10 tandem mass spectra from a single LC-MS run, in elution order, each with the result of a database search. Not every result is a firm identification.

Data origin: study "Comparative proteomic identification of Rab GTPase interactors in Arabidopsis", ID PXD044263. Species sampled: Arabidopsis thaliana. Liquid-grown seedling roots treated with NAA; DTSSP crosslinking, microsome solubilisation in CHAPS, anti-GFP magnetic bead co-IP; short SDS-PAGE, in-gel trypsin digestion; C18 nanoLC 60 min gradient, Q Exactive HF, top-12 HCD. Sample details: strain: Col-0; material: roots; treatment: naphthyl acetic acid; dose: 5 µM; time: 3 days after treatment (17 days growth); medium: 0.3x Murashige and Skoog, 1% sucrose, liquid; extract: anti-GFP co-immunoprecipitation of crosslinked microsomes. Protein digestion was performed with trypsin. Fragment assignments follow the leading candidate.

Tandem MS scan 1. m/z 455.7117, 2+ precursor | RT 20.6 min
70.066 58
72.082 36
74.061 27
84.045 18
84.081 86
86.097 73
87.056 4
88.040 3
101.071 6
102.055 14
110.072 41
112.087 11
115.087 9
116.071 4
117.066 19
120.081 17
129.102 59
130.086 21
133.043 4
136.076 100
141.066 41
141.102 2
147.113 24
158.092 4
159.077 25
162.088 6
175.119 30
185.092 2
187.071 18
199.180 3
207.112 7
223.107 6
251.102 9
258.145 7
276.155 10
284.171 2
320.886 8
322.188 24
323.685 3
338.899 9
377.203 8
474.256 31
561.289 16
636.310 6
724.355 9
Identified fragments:
147.113,y1
276.155,y2
377.203,y3
474.256,y4
561.289,y5
724.355,y6
187.071,b2
129.102,y1-H2O
130.086,y1-NH3
258.145,y2-H2O
159.077,a2
70.066,imm P
74.061,imm T
84.045,imm E-H2O
84.081,imm K-NH3
88.040,imm D
102.055,imm E
136.076,imm Y
Peptide matches: {"ADYSPTEK": "99%"}

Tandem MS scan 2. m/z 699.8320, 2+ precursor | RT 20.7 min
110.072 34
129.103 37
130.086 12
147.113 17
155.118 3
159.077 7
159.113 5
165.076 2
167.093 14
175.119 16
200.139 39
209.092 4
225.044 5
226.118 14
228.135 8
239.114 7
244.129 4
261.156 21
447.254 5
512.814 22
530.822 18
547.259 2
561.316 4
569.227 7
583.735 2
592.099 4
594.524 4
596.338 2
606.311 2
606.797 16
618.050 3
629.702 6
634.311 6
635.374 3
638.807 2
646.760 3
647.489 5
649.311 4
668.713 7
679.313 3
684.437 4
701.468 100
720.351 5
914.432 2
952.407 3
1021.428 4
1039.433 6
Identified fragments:
147.113,y1
261.156,y2
447.254,y4
649.311,y6
720.351,y7
914.432,y8
228.135,b2
679.313,b5
952.407,b8
1039.433,b9
129.103,y1-H2O
130.086,y1-NH3
244.129,y2-NH3
1021.428,b9-H2O
200.139,a2
110.072,imm H
Peptide matches: {"NIEQH[+57.0215]ASDSVNK": "70%"}

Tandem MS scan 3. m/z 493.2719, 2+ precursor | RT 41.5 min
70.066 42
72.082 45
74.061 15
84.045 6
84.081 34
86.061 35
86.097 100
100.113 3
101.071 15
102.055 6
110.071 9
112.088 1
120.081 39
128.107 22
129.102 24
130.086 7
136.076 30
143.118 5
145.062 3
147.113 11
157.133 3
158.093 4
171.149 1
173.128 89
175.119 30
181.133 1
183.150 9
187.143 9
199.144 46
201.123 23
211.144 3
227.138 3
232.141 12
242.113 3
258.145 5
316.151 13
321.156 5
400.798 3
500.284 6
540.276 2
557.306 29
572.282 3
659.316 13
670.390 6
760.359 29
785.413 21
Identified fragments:
175.119,y1
557.306,y4
670.390,y5
785.413,y6
201.123,b2
316.151,b3
158.093,y1-NH3
540.276,y4-NH3
74.061,a1
173.128,a2
183.150,internal-IP-CO
211.144,internal-IP
70.066,imm P
72.082,imm V
86.097,imm L/I
112.088,imm R-NH3
Peptide matches: {"TVDIPLD[+57.0215]R": "40%"}

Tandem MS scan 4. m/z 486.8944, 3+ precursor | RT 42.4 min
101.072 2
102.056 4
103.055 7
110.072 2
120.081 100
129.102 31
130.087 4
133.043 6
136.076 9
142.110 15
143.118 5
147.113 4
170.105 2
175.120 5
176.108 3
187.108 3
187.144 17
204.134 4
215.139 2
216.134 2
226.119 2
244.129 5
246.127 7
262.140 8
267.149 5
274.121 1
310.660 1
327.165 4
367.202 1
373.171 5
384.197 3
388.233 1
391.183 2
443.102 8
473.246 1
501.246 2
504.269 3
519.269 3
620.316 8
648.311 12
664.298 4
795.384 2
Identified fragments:
147.113,y1
262.140,y2
391.183,y3
504.269,y4
664.298,y5
519.269,b4
648.311,b5
795.384,b6
129.102,y1-H2O
130.087,y1-NH3
244.129,y2-H2O
373.171,y3-H2O
620.316,a5
246.127,internal-C[+57.0215]L-CO
274.121,internal-C[+57.0215]L
501.246,internal-TRNE
102.056,imm E
120.081,imm F
133.043,imm C(cam)
Peptide matches: {"FTRNEFC[+57.0215]LES[+27.9949]K": "90%"}

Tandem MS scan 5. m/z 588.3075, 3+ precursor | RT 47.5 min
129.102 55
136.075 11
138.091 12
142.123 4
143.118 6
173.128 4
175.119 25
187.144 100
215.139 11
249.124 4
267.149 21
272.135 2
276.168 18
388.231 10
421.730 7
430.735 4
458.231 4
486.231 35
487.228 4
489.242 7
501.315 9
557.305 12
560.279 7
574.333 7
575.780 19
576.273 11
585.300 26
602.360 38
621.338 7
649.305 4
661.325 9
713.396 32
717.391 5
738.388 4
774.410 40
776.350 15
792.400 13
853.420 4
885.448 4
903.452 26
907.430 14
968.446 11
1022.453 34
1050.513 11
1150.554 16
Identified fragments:
175.119,y1
388.231,y3
501.315,y4
602.360,y5
717.391,y6
774.410,y7
903.452,y8
1050.513,y9
486.231,b4
585.300,b5
713.396,b6
430.735,b7 2+
272.135,y2-NH3
885.448,y8-H2O
421.730,b7-H2O 2+
557.305,a5
Peptide matches: {"[+27.9949]-TRAEVKFEGDTLVNR": "70%", "TRAEVK[+27.9949]FEGDTLVNR": "10%", "T[+27.9949]RAEVKFEGDTLVNR": "5%"}
Same sequence; the site is what is uncertain.

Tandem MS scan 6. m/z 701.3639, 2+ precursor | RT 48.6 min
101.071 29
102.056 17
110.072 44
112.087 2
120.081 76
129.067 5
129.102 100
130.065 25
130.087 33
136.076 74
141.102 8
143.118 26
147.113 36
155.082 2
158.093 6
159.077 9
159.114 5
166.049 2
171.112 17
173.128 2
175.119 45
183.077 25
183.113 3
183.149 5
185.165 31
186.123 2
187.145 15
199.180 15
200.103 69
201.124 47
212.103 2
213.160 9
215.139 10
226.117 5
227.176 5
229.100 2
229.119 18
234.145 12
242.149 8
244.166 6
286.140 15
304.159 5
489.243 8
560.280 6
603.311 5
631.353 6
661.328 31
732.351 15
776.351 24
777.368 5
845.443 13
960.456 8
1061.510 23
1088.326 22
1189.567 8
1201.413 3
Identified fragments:
175.119,y1
304.159,y2
603.311,y4
732.351,y5
845.443,y6
960.456,y7
1061.510,y8
1189.567,y9
213.160,b2
158.093,y1-NH3
185.165,a2
101.071,imm Q
102.056,imm E
112.087,imm R-NH3
Peptide matches: {"VLQTDIELE[+57.0215]ER": "35%", "VLQTDLELE[+57.0215]ER": "35%"}
I/L variants: identical fragment masses.

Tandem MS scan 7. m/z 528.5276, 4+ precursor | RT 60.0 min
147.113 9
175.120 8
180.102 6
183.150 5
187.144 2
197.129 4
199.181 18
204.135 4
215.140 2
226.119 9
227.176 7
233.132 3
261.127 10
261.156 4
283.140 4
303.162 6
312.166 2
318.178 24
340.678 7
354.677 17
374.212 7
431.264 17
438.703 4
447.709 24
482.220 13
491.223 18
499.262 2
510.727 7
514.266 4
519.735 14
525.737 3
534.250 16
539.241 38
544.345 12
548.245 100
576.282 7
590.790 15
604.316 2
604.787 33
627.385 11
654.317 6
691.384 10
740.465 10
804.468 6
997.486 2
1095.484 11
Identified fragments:
147.113,y1
261.156,y2
318.178,y3
431.264,y4
544.345,y5
691.384,y6
804.468,y7
514.266,b4
354.677,b5 2+
447.709,b7 2+
491.223,b8 2+
1095.484,b9
548.245,b9 2+
604.787,b10 2+
654.317,b11 2+
627.385,y6-CH4SO
740.465,y7-CH4SO
438.703,b7-H2O 2+
482.220,b8-H2O 2+
539.241,b9-H2O 2+
215.140,a2
199.181,internal-LI-CO
227.176,internal-LI
233.132,internal-IM[+15.9949]-CO
261.127,internal-IM[+15.9949]
374.212,internal-IM[+15.9949]L
Peptide matches: {"ELRDH[+57.0215]ADSNIVIM[+15.9949]LIGNK": "50%", "ELRD[+57.0215]HADSNIVIM[+15.9949]LIGNK": "10%", "E[+57.0215]LRDHADSNIVIM[+15.9949]LIGNK": "10%", "ELRDHAD[+57.0215]SNIVIM[+15.9949]LIGNK": "5%"}
Same sequence; the site is what is uncertain.

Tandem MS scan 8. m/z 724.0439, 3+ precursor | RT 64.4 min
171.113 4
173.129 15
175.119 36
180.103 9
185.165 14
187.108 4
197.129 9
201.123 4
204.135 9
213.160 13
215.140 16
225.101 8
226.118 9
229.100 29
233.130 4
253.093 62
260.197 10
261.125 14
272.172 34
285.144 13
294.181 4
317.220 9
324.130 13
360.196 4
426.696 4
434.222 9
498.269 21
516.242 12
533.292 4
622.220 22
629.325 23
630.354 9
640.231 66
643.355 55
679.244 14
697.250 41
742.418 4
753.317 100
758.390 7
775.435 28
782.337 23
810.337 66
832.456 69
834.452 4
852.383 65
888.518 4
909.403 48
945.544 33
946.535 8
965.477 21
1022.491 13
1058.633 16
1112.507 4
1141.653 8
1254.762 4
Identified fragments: nothing assigned
Peptide matches: no reliable match

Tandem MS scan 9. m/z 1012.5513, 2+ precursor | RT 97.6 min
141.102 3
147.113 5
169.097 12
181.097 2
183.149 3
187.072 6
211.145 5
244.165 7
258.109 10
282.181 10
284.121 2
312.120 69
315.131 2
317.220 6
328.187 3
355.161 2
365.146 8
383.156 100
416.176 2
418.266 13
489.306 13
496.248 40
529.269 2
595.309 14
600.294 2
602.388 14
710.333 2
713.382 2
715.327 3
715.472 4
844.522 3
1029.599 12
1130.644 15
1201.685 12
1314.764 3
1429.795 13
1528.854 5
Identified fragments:
147.113,y1
317.220,y3
418.266,y4
489.306,y5
602.388,y6
715.472,y7
844.522,y8
1029.599,y10
1130.644,y11
1201.685,y12
1314.764,y13
1429.795,y14
1528.854,y15
312.120,b3
383.156,b4
595.309,b6
710.333,b7
365.146,b4-H2O
187.072,a2
284.121,a3
355.161,a4
141.102,internal-AP-CO
169.097,internal-AP
258.109,internal-QE
282.181,internal-PAL
315.131,internal-GQE
328.187,internal-LVD
416.176,internal-TGQE
Peptide matches: {"[+27.9949]-DAPALVDLATGQEILATGIK": "80%"}

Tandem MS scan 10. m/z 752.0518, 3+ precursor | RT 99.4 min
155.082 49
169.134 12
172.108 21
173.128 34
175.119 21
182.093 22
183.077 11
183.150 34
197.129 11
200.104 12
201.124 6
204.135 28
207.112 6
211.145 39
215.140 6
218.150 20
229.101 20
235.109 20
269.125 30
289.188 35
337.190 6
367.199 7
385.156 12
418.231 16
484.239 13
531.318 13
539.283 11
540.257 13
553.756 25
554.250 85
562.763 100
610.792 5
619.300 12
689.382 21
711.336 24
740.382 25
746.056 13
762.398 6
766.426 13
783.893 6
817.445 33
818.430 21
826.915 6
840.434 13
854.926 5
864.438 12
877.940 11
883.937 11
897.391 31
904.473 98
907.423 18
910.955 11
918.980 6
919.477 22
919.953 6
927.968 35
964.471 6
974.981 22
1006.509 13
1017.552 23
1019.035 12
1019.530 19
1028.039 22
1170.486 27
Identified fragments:
218.150,y2
289.188,y3
418.231,y4
531.318,y5
689.382,y7
817.445,y9
904.473,y10
1017.552,y11
762.398,y15 2+
826.915,y16 2+
927.968,y18 2+
1028.039,y20 2+
200.104,b2
201.124,y2-NH3
918.980,y18-H2O 2+
919.477,y18-NH3 2+
1019.035,y20-H2O 2+
1019.530,y20-NH3 2+
182.093,b2-H2O
183.077,b2-NH3
269.125,b3-H2O
484.239,b5-NH3
172.108,a2
746.056,precursor-H2O 3+
Peptide matches: {"QASITTELIEIISGASALEAAK plus a calcium ion in place of two protons (+37.947 Da), site not determined": "90%"}